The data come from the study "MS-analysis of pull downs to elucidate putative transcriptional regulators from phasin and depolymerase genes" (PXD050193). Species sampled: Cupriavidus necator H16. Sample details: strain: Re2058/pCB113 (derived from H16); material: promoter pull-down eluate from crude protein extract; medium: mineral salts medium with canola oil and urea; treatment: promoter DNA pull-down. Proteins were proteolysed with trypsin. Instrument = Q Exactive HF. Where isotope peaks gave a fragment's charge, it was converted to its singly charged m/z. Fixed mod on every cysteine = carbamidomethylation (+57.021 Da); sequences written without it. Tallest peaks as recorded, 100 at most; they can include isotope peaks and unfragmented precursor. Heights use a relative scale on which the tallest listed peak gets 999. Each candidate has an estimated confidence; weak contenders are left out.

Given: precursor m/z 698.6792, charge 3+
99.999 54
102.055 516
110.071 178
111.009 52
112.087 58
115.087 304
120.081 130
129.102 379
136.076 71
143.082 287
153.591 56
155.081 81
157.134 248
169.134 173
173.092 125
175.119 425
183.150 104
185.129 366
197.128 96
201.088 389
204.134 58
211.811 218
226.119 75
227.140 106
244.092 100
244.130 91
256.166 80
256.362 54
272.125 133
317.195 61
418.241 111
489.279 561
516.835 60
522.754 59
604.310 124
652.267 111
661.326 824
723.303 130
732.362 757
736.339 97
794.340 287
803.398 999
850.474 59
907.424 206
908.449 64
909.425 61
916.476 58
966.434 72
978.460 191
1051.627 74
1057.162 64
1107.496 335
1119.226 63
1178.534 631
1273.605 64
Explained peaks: 102.06 E immonium | 110.07 H immonium | 112.09 R-NH3 immonium | 115.09 a2 | 143.08 b2 | 155.08 internal AT-H2O | 157.13 internal AL-CO | 173.09 internal AT | 175.12 y1 | 185.13 internal AL | 201.09 internal AE | 226.12 internal ATA-H2O | 244.09 internal DQ | 244.13 internal ATA | 256.17 internal AAL | 272.13 internal AEA | 317.20 y3 | 418.24 y4 | 489.28 y5 | 604.31 y6 | 652.27 b6 | 661.33 y7 | 723.30 b7 | 732.36 y8 | 794.34 b8 | 803.40 y9 | 907.42 b9 | 916.48 y10 | 978.46 b10 | 1107.50 b11 | 1178.53 b12 | 1273.61 b13-H2O
Call: AADQEHAALAEAIAAGDATAAR, 99%
Modifications: none
Chemical formula: C86H140N28O33
Bonds covered: 16 of 21
Organism: Cupriavidus necator
Order taken from the database: D3-H6